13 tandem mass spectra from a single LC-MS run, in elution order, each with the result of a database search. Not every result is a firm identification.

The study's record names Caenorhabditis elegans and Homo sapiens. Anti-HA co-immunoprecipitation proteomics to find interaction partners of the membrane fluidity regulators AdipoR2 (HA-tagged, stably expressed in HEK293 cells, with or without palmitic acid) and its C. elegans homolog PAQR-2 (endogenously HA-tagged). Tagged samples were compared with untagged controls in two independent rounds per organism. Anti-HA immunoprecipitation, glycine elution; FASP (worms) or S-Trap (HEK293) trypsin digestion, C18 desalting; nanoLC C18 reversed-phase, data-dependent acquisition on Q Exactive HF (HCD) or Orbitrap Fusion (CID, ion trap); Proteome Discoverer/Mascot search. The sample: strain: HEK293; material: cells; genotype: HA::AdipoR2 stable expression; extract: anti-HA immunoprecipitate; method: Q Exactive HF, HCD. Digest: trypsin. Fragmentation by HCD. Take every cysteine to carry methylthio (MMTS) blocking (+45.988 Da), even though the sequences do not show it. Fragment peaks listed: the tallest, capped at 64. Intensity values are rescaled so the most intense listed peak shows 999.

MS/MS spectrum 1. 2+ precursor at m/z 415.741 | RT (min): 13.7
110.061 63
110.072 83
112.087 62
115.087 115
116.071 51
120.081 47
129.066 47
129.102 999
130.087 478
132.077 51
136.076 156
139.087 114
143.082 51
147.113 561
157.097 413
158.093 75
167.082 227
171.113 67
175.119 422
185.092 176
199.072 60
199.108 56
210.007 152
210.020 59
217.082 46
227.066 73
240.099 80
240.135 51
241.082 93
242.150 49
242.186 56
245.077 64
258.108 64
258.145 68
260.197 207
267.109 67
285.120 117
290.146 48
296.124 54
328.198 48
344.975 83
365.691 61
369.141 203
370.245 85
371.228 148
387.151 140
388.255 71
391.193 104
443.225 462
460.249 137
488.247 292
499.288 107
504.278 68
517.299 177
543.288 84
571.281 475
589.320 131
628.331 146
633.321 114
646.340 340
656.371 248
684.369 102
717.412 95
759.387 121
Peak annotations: 129.102 [y1-H2O], 130.087 [y1-NH3], 147.113 [y1], 242.186 [y2-H2O], 260.197 [y2], 370.245 [y3-H2O], 371.228 [y3-NH3], 388.255 [y3], 443.225 [b4], 499.288 [y4-H2O], 517.299 [y4], 543.288 [a5], 571.281 [b5], 656.371 [a6], 684.369 [b6]
Match: KNAQ(+0.98)QLK, probability 60%; KN(+0.98)AQQLK, probability 25%; QKGQEIK, probability 10%

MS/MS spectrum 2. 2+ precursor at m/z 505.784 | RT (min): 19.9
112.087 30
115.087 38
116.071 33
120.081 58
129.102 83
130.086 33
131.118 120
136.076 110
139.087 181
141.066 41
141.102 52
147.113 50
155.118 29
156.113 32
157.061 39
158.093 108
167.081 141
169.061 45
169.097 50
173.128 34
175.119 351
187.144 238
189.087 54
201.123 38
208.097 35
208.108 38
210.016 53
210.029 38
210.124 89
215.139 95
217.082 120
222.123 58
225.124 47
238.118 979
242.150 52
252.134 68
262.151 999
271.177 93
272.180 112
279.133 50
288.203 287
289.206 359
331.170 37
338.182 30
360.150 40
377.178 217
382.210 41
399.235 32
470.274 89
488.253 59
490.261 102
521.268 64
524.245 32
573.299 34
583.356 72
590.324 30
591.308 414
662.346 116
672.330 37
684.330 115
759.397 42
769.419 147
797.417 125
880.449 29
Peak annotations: 129.102 [y1-H2O], 130.086 [y1-NH3], 147.113 [y1], 225.124 [b2-NH3], 242.150 [b2], 271.177 [a3], 382.210 [y3-NH3], 399.235 [y3], 470.274 [y4], 583.356 [y5], 769.419 [y7], 880.449 [y8-NH3]
Match: LQGEIAH(+15.99)VK, probability 40%

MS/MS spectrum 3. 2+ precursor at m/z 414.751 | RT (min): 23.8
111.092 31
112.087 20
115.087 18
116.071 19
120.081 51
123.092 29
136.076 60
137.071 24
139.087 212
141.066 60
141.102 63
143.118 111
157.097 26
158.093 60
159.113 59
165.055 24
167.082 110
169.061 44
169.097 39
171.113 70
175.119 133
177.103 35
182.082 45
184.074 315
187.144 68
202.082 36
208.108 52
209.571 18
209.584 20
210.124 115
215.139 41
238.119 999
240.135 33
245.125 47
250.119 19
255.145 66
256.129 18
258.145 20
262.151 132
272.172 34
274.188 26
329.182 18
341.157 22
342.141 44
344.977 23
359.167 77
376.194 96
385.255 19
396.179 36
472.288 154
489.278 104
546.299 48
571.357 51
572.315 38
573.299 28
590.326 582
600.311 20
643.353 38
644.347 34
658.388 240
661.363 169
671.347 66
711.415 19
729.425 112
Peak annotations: 112.087 [immonium R-NH3], 143.118 [a2], 158.093 [y1-NH3], 171.113 [b2], 175.119 [y1], 240.135 [b3-H2O], 258.145 [b3], 274.188 [y2], 329.182 [b4], 571.357 [y5], 658.388 [y6], 711.415 [y7-H2O], 729.425 [y7]
Match: VASALP(+15.99)VR, probability 70%

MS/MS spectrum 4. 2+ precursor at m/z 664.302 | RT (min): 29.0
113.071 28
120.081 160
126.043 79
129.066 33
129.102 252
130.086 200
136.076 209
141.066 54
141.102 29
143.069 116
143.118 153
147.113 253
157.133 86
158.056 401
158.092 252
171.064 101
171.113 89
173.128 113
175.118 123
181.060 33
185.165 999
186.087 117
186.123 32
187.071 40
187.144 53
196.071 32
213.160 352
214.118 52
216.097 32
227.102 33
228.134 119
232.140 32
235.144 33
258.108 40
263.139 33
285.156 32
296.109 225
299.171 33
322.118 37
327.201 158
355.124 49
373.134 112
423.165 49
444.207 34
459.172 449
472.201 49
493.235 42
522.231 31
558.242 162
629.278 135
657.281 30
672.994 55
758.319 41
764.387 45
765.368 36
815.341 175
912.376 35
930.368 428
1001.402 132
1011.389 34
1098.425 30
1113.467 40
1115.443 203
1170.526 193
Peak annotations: 129.102 [y1-H2O], 130.086 [y1-NH3], 136.076 [immonium Y], 143.118 [AV-CO internal], 147.113 [y1], 158.092 [NA-CO internal], 171.113 [AV internal], 185.165 [a2], 186.087 [NA internal], 186.123 [VN-CO internal], 187.071 [AN(+0.98) internal], 213.160 [b2], 214.118 [VN internal], 235.144 [VY-CO internal], 258.108 [GEA internal], 263.139 [VY internal], 285.156 [VNA internal], 296.109 [y2], 327.201 [b3], 373.134 [AN(+0.98)GE internal], 459.172 [y3], 558.242 [y4], 629.278 [y5], 758.319 [y6], 815.341 [y7], 930.368 [y8], 1001.402 [y9], 1098.425 [y10-NH3], 1115.443 [y10]
Match: LVNAN(+0.98)GEAVYCK, probability 99%

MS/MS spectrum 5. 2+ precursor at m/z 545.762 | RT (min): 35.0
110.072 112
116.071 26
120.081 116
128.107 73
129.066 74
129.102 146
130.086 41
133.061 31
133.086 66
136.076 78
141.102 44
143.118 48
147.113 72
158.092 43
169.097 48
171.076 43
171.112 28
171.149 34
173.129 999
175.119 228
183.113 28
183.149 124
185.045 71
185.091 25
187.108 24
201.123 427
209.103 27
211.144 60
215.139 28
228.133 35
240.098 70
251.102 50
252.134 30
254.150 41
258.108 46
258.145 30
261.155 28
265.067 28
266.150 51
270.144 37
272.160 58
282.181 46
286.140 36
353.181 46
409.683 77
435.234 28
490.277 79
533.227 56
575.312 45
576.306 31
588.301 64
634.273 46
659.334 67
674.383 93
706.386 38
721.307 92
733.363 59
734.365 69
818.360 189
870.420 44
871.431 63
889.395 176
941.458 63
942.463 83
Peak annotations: 141.102 [AP-CO internal], 158.092 [y1-NH3], 169.097 [AP internal], 173.129 [a2], 175.119 [y1], 183.113 [b2-H2O], 185.091 [PS internal], 201.123 [b2], 252.134 [TAP-H2O internal], 254.150 [b3-H2O], 270.144 [TAP internal], 272.160 [b3], 409.683 [y8^2+], 634.273 [y6], 721.307 [y7], 818.360 [y8], 889.395 [y9]
Match: VTAPSDGDTAR isolated at M+1, probability 99%

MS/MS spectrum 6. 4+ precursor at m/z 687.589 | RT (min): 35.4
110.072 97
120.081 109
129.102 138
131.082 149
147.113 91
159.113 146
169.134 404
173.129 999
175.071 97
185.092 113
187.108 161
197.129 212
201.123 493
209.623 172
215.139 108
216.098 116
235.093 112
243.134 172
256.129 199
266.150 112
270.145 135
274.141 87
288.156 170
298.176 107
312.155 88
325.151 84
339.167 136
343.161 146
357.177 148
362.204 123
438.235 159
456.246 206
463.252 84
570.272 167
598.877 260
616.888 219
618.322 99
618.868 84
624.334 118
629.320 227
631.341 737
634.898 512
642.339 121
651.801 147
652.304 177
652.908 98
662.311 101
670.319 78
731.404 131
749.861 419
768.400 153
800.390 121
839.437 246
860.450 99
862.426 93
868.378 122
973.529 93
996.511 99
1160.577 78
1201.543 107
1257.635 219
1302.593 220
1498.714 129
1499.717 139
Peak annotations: 110.072 [immonium H], 129.102 [y1-H2O], 147.113 [y1], 159.113 [SV-CO internal], 169.134 [PV-CO internal], 173.129 [a2], 175.071 [SS internal], 187.108 [SV internal], 197.129 [PV internal], 201.123 [b2], 216.098 [SQ internal], 256.129 [SSV-H2O internal], 270.145 [b3-H2O], 274.141 [SSV internal], 288.156 [b3], 298.176 [PVT internal], 357.177 [b4-H2O], 362.204 [y3], 456.246 [b5-H2O], 463.252 [y4], 631.341 [y6], 642.339 [b7-H2O], 651.801 [y12^2+], 652.304 [y12^2+ isotope], 749.861 [y14^2+], 768.400 [y7], 839.437 [y8], 1201.543 [y11], 1302.593 [y12], 1498.714 [y14], 1499.717 [y14 isotope]
Match: SLSSVVSVTSSSQPVTCNVAHPATNTK, probability 90%

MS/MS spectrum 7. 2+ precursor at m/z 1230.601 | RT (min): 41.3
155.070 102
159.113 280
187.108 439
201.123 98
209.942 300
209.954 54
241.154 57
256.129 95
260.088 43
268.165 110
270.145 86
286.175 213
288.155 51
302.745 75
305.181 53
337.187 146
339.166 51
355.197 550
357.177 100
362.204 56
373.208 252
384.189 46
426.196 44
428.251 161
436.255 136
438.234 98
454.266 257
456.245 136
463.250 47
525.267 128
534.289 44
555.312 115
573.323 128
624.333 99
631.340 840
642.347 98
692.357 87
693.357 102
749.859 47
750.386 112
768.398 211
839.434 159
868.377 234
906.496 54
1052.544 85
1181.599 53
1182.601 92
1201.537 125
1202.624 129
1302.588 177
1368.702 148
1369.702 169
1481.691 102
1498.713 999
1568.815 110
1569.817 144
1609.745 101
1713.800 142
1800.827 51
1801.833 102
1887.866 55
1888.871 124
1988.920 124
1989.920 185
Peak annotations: 159.113 [a2], 187.108 [b2], 201.123 [VT internal], 268.165 [b3-H2O], 270.145 [PAT internal], 286.175 [b3], 288.155 [SVT internal], 355.197 [b4-H2O], 362.204 [y3], 373.208 [b4], 384.189 [PATN internal], 454.266 [b5-H2O], 463.250 [y4], 534.289 [y5], 555.312 [b6-H2O], 573.323 [b6], 631.340 [y6], 642.347 [b7-H2O], 749.859 [y14^2+], 750.386 [y7-H2O], 768.398 [y7], 839.434 [y8], 1052.544 [y10], 1201.537 [y11], 1302.588 [y12], 1481.691 [y14-NH3], 1498.713 [y14], 1609.745 [y15-NH3], 1713.800 [y16], 1800.827 [y17], 1801.833 [y17 isotope], 1887.866 [y18], 1888.871 [y18 isotope], 1988.920 [y19], 1989.920 [y19 isotope]
Match: SVVSVTSSSQPVTCNVAHPATNTK, probability 99%

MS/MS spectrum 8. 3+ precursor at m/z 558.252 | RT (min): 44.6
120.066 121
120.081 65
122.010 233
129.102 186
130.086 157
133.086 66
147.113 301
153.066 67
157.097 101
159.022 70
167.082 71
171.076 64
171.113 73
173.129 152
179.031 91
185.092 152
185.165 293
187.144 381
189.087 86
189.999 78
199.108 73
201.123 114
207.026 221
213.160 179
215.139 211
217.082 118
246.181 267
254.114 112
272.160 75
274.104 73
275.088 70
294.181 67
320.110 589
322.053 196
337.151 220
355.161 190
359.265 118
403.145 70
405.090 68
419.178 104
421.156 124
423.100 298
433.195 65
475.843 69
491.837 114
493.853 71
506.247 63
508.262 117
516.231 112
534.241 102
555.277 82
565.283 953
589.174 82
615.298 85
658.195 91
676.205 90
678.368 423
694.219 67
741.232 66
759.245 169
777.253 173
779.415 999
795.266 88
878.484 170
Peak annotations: 122.010 [a1], 129.102 [y1-H2O], 130.086 [y1-NH3], 147.113 [y1], 157.097 [PS-CO internal], 167.082 [PS-H2O internal], 171.076 [ST-H2O internal], 171.113 [LG internal], 173.129 [TV-CO internal], 179.031 [a2], 185.092 [PS internal], 185.165 [LV-CO internal], 187.144 [TL-CO internal], 189.087 [ST internal], 199.108 [TP internal], 201.123 [TV internal], 207.026 [b2], 213.160 [LV internal], 215.139 [TL internal], 217.082 [DT internal], 246.181 [y2], 272.160 [TLG internal], 274.104 [GDT internal], 320.110 [LGC internal], 322.053 [b3], 359.265 [y3], 405.090 [b4-H2O], 419.178 [GCLV internal], 421.156 [TLGC internal], 423.100 [b4], 433.195 [LGCL internal], 508.262 [y4], 565.283 [y5], 589.174 [b6-H2O], 676.205 [b7-H2O], 678.368 [y6], 694.219 [b7], 777.253 [b8-H2O], 779.415 [y7], 795.266 [b8], 878.484 [y8]
Match: CGDTPSSTVTLGCLVK, probability 99%

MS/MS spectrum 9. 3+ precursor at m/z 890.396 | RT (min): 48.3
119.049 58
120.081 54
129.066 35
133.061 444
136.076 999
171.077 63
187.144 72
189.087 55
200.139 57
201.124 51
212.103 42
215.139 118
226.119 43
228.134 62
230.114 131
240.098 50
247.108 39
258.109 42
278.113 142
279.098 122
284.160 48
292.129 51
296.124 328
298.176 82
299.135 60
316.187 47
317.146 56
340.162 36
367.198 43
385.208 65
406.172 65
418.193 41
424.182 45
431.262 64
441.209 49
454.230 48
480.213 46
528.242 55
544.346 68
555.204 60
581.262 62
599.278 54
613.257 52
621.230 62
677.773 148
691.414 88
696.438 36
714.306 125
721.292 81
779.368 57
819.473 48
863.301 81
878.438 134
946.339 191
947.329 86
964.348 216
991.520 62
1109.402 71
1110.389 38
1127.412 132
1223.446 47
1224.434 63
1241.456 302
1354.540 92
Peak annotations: 133.061 [y1], 136.076 [immonium Y], 171.077 [ST-H2O internal], 187.144 [TL-CO internal], 189.087 [ST internal], 200.139 [NL-CO internal], 201.124 [LS internal], 212.103 [TQ-H2O internal], 215.139 [TL internal], 226.119 [PQ internal], 228.134 [NL internal], 230.114 [TQ internal], 278.113 [y2-H2O], 279.098 [y2-NH3], 292.129 [QY internal], 296.124 [y2], 298.176 [TLT-H2O internal], 299.135 [STQ-H2O internal], 316.187 [TLT internal], 317.146 [STQ internal], 340.162 [PQN internal], 406.172 [y3-H2O], 418.193 [TSTQ internal], 424.182 [y3], 441.209 [b4], 480.213 [STQY internal], 528.242 [b5], 581.262 [b6-H2O], 599.278 [b6], 613.257 [PQNSAD internal], 714.306 [b7], 863.301 [b8], 946.339 [b9-H2O], 947.329 [b9-NH3], 964.348 [b9], 1109.402 [b10-H2O], 1110.389 [b10-NH3], 1127.412 [b10], 1223.446 [b11-H2O], 1224.434 [b11-NH3], 1241.456 [b11], 1354.540 [b12]
Match: TPQNSADCTYNLSSTLTLTSTQYN, probability 95%

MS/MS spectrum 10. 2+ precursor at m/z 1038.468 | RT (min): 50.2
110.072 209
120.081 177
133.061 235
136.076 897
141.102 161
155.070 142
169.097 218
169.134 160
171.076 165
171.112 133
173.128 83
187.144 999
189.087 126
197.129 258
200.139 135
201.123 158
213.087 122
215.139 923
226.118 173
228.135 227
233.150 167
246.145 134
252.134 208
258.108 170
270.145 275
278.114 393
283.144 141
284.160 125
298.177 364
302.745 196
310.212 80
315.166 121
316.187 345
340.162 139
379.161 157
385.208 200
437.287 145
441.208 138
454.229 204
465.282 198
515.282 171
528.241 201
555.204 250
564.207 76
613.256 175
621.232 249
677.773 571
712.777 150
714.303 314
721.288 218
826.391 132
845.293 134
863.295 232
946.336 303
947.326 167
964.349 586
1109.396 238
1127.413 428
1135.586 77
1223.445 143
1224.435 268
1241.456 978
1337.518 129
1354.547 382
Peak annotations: 136.076 [immonium Y], 171.076 [ST-H2O internal], 171.112 [a2], 173.128 [LS-CO internal], 189.087 [ST internal], 200.139 [NL-CO internal], 201.123 [LS internal], 215.139 [y2-H2O], 226.118 [PQ internal], 228.135 [NL internal], 233.150 [y2], 278.114 [YN internal], 315.166 [NLS internal], 316.187 [y3-H2O], 340.162 [PQN internal], 379.161 [TYN internal], 441.208 [b4], 528.241 [b5], 613.256 [PQNSAD internal], 714.303 [b7], 845.293 [b8-H2O], 863.295 [b8], 946.336 [b9-H2O], 947.326 [b9-NH3], 964.349 [b9], 1109.396 [b10-H2O], 1127.413 [b10], 1223.445 [b11-H2O], 1224.435 [b11-NH3], 1241.456 [b11], 1337.518 [b12-NH3], 1354.547 [b12]
Match: TPQNSADCTYNLSSTLTLT, probability 98%

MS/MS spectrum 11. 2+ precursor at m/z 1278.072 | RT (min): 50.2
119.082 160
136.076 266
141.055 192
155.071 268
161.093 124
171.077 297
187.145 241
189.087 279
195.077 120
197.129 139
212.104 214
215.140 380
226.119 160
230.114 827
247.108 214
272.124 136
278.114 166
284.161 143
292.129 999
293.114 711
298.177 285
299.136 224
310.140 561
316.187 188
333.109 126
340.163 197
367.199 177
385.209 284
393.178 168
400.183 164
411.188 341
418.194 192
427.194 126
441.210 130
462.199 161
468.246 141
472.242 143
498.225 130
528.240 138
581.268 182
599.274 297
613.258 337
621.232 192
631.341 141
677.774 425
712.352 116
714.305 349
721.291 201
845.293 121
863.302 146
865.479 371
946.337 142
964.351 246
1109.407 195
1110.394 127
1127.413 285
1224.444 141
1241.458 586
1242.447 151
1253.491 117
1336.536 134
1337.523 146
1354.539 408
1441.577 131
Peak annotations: 136.076 [immonium Y], 292.129 [y2-H2O], 293.114 [y2-NH3], 298.177 [TLT-H2O internal], 310.140 [y2], 316.187 [TLT internal], 340.163 [PQN internal], 393.178 [y3-H2O], 411.188 [y3], 418.194 [TSTQ internal], 427.194 [PQNS internal], 441.210 [b4], 498.225 [y4], 528.240 [b5], 581.268 [b6-H2O], 599.274 [b6], 613.258 [PQNSAD internal], 712.352 [y6], 714.305 [b7], 845.293 [b8-H2O], 863.302 [b8], 946.337 [b9-H2O], 964.351 [b9], 1109.407 [b10-H2O], 1110.394 [b10-NH3], 1127.413 [b10], 1241.458 [b11], 1336.536 [b12-H2O], 1337.523 [b12-NH3], 1354.539 [b12], 1441.577 [b13]
Match: TPQNSADCTYNLSSTLTLTSTQY, probability 98%

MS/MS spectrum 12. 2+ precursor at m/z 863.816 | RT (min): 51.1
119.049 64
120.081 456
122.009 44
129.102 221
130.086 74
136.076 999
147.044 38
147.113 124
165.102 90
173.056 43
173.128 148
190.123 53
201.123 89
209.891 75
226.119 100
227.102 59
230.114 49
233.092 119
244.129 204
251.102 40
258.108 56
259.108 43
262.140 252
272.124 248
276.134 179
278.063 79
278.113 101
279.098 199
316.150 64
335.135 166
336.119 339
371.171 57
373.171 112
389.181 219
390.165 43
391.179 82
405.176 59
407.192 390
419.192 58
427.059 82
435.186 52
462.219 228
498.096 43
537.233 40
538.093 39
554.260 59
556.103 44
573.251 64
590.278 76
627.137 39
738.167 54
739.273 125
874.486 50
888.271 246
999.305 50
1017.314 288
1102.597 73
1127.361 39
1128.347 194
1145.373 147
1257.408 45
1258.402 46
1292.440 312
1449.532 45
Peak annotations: 120.081 [immonium F], 129.102 [y1-H2O], 130.086 [y1-NH3], 136.076 [immonium Y], 147.113 [y1], 173.056 [N(+0.98)G internal], 230.114 [QE-CO internal], 244.129 [y2-H2O], 251.102 [a2], 258.108 [QE internal], 262.140 [y2], 272.124 [N(+0.98)GV internal], 276.134 [FQ internal], 278.063 [CQ internal], 279.098 [b2], 336.119 [b3], 373.171 [y3-H2O], 391.179 [y3], 405.176 [FQE internal], 407.192 [a4], 419.192 [N(+0.98)GVF internal], 427.059 [CCQ internal], 435.186 [b4], 462.219 [y4], 498.096 [CCQA internal], 556.103 [QECC internal], 573.251 [y5-NH3], 590.278 [y5], 739.273 [y6], 888.271 [y7], 999.305 [y8-H2O], 1017.314 [y8], 1127.361 [y9-H2O], 1128.347 [y9-NH3], 1145.373 [y9], 1292.440 [y10]
Match: YN(+0.98)GVFQECCQAEDK, probability 95%

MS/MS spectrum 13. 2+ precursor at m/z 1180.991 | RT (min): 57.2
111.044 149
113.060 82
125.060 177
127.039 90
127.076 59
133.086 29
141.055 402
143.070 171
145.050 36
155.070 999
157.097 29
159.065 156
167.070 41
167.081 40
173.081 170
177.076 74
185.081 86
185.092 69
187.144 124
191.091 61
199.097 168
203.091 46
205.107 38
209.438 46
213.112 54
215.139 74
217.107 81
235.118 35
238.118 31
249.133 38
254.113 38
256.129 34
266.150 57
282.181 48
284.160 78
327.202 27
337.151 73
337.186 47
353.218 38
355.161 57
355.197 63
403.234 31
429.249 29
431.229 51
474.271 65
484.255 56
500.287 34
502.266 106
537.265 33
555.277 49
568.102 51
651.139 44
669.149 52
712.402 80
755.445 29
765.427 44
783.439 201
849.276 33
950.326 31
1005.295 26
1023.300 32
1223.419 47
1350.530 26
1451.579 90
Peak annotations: 238.118 [b3-H2O], 256.129 [b3], 327.202 [a4], 337.186 [b4-H2O], 355.197 [b4], 474.271 [a5], 484.255 [b5-H2O], 502.266 [b5], 712.402 [b7], 755.445 [a8], 765.427 [b8-H2O], 783.439 [b8], 1350.530 [b13], 1451.579 [b14]
Match: APSVFPLAPCCGDTPSSTVTLGC, probability 90%